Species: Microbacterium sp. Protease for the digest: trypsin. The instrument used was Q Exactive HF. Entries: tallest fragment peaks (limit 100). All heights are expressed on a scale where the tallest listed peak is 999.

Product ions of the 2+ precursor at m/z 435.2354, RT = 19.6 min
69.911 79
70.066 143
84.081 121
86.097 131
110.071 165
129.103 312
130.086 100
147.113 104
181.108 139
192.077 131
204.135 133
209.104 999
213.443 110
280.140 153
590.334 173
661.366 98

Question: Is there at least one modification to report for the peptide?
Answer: No reportable modification.

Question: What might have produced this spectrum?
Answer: AHAPAFAGK
Posterior probability: 99%

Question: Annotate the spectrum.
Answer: [(70.066, "immonium P"), (84.081, "immonium K-NH3"), (110.071, "immonium H"), (129.103, "y1-H2O"), (130.086, "y1-NH3"), (147.113, "y1"), (181.108, "a2"), (204.135, "y2"), (209.104, "b2"), (280.140, "b3"), (590.334, "y6"), (661.366, "y7")]

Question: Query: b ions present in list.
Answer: b2 and b3.

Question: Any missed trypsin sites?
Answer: None were missed.